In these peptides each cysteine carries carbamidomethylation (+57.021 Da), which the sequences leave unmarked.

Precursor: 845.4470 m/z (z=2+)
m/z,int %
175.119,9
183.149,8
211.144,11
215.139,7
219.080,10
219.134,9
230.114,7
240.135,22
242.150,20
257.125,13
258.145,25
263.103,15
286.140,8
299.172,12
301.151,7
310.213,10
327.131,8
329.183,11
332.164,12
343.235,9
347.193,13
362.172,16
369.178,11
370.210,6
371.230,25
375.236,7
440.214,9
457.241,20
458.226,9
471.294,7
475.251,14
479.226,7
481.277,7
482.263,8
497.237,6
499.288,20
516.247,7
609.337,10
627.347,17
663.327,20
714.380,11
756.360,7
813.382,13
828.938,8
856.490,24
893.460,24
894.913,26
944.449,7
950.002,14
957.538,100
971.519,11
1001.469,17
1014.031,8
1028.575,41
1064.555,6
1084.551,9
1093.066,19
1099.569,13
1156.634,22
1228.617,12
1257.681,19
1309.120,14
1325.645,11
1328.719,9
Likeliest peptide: FDVATQAPLTTEQLR (confidence 99%)
PTMs: none
Molecular formula: C74H120N20O25
Calculated mass: 1688.8733 Da
Intensity explained: 29%
Bond coverage: 7 of 14
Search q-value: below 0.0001
Precursor neutral mass: 1688.879 Da
Order not shown by the fragments: F1-D2, P8-L14
Annotated peaks:
957.538 y8
1028.575 y9
1156.634 y10
1257.681 y11
362.172 b3
263.103 b2
813.382 b8-NH3
1328.719 y12
175.119 y1
286.140 int. DVA
516.247 b5-H2O
301.151 int. ATQ

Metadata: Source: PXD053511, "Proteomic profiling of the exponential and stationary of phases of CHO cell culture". The sample comes from Cricetulus griseus. Sample details: strain: CHO-K1GS (non-antibody producing); material: cell pellet; medium: CD FortiCHO with 4 mM L-glutamine; treatment: cycloheximide before harvest; dose: 100 µg/ml for 5 min; time: 96 h (exponential phase). Peptides were generated by digestion with trypsin. Fragmentation: HCD; instrument: Orbitrap Eclipse.